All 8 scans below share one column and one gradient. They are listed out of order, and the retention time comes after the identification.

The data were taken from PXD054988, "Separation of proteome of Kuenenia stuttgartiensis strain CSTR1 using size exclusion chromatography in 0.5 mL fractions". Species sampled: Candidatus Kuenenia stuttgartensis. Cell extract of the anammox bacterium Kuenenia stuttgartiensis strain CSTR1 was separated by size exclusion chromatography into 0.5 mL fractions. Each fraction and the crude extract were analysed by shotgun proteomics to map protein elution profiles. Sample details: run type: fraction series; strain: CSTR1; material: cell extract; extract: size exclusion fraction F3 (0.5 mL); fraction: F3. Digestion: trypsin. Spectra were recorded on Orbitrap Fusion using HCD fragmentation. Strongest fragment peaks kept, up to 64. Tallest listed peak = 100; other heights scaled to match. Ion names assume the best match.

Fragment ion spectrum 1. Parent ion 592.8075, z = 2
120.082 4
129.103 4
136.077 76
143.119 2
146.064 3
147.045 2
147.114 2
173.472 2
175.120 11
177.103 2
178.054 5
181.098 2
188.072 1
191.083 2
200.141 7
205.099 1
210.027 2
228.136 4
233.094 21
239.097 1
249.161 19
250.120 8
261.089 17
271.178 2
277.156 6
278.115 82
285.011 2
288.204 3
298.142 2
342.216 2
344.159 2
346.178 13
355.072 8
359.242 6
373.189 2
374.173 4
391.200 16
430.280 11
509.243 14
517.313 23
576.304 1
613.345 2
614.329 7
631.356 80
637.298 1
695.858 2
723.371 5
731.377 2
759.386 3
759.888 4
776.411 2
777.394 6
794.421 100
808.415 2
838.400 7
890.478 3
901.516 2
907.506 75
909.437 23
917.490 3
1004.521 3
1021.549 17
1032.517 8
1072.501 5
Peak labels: y1 (175.120), y2 (288.204), y3 (359.242), y4 (430.280), y5 (517.313), y6 (631.356), y7 (794.421), y8 (907.506), y9 (1021.549), b2 (278.115), b3 (391.200), y2-NH3 (271.178), y3-NH3 (342.216), y6-H2O (613.345), y6-NH3 (614.329), y7-H2O (776.411), y7-NH3 (777.394), y8-NH3 (890.478), y9-NH3 (1004.521), b2-NH3 (261.089), b3-H2O (373.189), b3-NH3 (374.173), a2 (250.120), int(NL-CO) (200.141), int(NL) (228.136), int(LY-CO) (249.161), int(LY) (277.156), int(NSAA) (344.159), imm. Y (136.077)
First choice: YNLYNSAAIR (99%)
RT: 21.2 min

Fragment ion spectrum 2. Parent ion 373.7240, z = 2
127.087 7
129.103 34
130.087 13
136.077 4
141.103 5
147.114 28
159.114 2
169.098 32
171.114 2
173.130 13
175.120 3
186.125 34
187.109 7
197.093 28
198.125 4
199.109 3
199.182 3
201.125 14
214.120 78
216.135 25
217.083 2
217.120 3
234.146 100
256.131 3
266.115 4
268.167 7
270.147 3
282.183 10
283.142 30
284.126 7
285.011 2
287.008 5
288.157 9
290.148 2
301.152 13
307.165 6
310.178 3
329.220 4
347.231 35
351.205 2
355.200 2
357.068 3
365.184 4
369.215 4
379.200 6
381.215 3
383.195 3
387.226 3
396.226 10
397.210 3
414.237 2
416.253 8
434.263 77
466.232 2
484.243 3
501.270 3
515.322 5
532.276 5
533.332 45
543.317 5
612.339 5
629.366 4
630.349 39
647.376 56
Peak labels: y1 (147.114), y2 (234.146), y3 (347.231), y4 (434.263), y5 (533.332), y6 (647.376), b2 (214.120), y1-H2O (129.103), y1-NH3 (130.087), y2-H2O (216.135), y2-NH3 (217.120), y3-H2O (329.220), y4-H2O (416.253), y5-H2O (515.322), y6-H2O (629.366), y6-NH3 (630.349), b2-NH3 (197.093), b4-NH3 (383.195), a2 (186.125), int(VS-CO) (159.114), int(VS-H2O) (169.098), int(SL-CO) (173.130), int(VS) (187.109), int(SL) (201.125), int(SLS-H2O) (270.147), int(NVS-H2O) (283.142), int(SLS) (288.157), int(NVS) (301.152), int(VSLS) (387.226), int(NVSL) (414.237)
First choice: VNVSLSK (99%)
RT: 15.2 min

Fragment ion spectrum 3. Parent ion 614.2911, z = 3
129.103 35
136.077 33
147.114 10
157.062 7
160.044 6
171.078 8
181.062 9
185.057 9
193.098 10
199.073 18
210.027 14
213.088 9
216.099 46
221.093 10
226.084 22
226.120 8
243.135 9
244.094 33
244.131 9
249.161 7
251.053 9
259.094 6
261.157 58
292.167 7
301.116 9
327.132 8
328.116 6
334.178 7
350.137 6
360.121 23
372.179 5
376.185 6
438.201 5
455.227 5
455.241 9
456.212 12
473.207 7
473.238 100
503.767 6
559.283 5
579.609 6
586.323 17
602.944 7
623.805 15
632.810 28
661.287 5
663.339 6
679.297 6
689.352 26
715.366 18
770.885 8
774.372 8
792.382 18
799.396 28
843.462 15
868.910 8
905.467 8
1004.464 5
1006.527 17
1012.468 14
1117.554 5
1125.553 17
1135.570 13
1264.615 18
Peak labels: y1 (147.114), y2 (261.157), y3 (376.185), y4 (473.238), y5 (586.323), y6 (715.366), y7 (843.462), y8 (1006.527), y8++ (503.767), y9 (1135.570), y10 (1264.615), y10++ (632.810), y11++ (689.352), y12++ (770.885), y13++ (799.396), b2 (244.094), b3 (301.116), y1-H2O (129.103), y2-NH3 (244.131), y4-H2O (455.227), y4-NH3 (456.212), y9-H2O (1117.554), y9-H2O++ (559.283), y10-H2O++ (623.805), b2-H2O (226.084), a2 (216.099), int(GY-CO) (193.098), int(PD) (213.088), int(GY) (221.093), int(IE) (243.135), int(EE) (259.094), int(YK) (292.167), int(PDN) (327.132), int(GYI) (334.178), int(EGY) (350.137), int(IEE) (372.179), imm. Y (136.077)
First choice: NEGYIEEYKEIPDNK (99%)
RT: 20.6 min

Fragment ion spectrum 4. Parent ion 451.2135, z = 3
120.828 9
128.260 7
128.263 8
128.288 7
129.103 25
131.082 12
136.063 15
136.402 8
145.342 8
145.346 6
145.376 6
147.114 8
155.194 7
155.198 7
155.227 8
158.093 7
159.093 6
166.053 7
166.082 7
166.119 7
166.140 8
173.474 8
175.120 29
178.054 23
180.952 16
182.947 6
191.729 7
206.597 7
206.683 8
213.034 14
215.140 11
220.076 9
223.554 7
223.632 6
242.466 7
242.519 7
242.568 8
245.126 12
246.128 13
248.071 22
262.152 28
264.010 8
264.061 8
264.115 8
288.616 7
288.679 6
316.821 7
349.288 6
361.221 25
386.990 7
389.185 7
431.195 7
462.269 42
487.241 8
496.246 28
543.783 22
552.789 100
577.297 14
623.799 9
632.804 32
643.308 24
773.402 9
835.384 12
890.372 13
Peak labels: y1 (175.120), y2 (262.152), y3 (361.221), y4 (462.269), y5 (577.297), y7 (835.384), y8++ (496.246), y9++ (552.789), y10++ (632.804), b2 (248.071), b7 (890.372), y1-NH3 (158.093), y2-NH3 (245.126), y8-H2O++ (487.241), y9-H2O++ (543.783), y10-H2O++ (623.799), a2 (220.076)
First choice: SC(+57.02)IREEDTVSR (99%)
RT: 14.0 min

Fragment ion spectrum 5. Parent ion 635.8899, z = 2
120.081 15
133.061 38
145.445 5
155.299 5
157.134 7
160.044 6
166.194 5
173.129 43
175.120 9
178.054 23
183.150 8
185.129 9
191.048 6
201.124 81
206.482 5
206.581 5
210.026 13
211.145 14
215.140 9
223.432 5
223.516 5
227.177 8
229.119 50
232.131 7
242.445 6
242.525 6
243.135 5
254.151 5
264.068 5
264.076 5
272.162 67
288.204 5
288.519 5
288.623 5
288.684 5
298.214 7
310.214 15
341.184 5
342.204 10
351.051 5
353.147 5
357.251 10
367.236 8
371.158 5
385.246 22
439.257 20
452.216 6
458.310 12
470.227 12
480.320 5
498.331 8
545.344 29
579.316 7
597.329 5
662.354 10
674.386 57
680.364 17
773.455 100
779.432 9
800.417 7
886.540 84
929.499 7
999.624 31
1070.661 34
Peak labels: y1 (175.120), y2 (288.204), y4 (458.310), y5 (545.344), y6 (674.386), y7 (773.455), y8 (886.540), y9 (999.624), y10 (1070.661), b2 (201.124), b3 (272.162), b4 (385.246), b5 (498.331), b3-H2O (254.151), b4-H2O (367.236), b5-H2O (480.320), a2 (173.129), a4 (357.251), int(LA-CO) (157.134), int(LA) (185.129), int(LL) (227.177), int(VE) (229.119), int(LAL) (298.214), int(LVE) (342.204)
First choice: SLALLVESGLLR (99%)
RT: 33.2 min

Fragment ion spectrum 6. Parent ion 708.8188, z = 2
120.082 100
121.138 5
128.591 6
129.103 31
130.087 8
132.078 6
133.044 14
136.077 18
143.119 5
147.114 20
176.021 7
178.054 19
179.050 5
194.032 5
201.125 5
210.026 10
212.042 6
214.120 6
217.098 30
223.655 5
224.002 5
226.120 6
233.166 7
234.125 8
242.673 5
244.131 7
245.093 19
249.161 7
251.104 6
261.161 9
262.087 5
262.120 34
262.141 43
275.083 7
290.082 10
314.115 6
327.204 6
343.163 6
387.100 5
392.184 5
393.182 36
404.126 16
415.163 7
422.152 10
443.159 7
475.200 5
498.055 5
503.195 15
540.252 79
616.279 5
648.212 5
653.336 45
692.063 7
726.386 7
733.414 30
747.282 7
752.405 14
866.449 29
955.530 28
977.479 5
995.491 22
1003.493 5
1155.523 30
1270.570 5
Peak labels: y1 (147.114), y2 (262.141), y3 (393.182), y4 (540.252), y5 (653.336), y6 (752.405), y7 (866.449), y8 (995.491), y9 (1155.523), b2 (262.120), b3 (422.152), y1-H2O (129.103), y1-NH3 (130.087), y2-H2O (244.131), y8-H2O (977.479), b2-NH3 (245.093), b5-NH3 (648.212), b6-NH3 (747.282), a2 (234.125), int(NV) (214.120), int(IF-CO) (233.166), int(IF) (261.161), int(C(+57.02)E-CO) (262.087), int(NC(+57.02)) (275.083), int(C(+57.02)E) (290.082), int(NVI) (327.204), int(ENV) (343.163), int(NC(+57.02)E) (404.126), int(C(+57.02)ENV) (503.195), imm. F (120.082), imm. C(cam) (133.044)
First choice: FNC(+57.02)ENVIFMDK (99%)
RT: 25.7 min

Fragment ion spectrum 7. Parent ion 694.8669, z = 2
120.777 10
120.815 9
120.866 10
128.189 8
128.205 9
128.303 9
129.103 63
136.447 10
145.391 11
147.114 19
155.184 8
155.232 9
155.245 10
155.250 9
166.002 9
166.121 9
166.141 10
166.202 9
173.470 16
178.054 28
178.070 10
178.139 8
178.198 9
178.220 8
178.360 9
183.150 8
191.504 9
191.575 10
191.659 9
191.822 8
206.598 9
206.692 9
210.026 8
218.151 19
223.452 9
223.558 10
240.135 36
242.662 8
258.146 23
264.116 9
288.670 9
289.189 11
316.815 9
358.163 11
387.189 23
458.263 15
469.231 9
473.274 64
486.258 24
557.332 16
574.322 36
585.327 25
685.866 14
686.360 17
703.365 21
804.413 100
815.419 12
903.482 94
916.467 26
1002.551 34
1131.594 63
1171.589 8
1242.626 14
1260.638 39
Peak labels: y1 (147.114), y2 (218.151), y3 (289.189), y5 (473.274), y6 (574.322), y7 (703.365), y8 (804.413), y9 (903.482), y10 (1002.551), y11 (1131.594), y12 (1260.638), b2 (258.146), b3 (387.189), b4 (486.258), b5 (585.327), b7 (815.419), b8 (916.467), b11 (1171.589), b12 (1242.626), y1-H2O (129.103), b2-H2O (240.135), b4-NH3 (469.231), a4 (458.263), a5 (557.332), precursor-H2O++ (685.866), int(EEV) (358.163)
First choice: KEEVVTETPSAAK (99%)
RT: 14.2 min

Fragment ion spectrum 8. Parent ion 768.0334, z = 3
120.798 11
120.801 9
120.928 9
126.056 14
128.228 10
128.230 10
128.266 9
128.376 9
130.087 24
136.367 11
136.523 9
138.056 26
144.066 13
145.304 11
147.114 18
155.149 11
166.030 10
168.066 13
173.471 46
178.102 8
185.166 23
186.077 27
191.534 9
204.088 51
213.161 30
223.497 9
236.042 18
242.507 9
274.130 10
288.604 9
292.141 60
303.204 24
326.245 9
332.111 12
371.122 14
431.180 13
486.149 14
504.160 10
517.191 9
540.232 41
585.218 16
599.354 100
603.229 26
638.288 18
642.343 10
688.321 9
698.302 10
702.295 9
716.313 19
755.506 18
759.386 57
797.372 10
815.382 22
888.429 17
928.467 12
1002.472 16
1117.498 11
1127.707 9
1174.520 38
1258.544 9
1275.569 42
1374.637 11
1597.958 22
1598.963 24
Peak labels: y1 (147.114), y3 (303.204), y6 (599.354), y7 (759.386), y8 (888.429), y9 (1002.472), y10 (1117.498), y11 (1174.520), y12 (1275.569), y12++ (638.288), y13 (1374.637), b5 (504.160), b6 (603.229), b7 (716.313), b8 (815.382), b9 (928.467), y1-NH3 (130.087), y12-NH3 (1258.544), b4-H2O (371.122), b5-H2O (486.149), b6-H2O (585.218), b7-H2O (698.302), b8-H2O (797.372), a7 (688.321), int(VI-CO) (185.166), int(VI) (213.161), int(IVL) (326.245), int(DSE) (332.111), int(SEDV) (431.180)
First choice: GDSEDVIVLVTGDNEC(+57.02)PAQGVK (99%)
RT: 27.9 min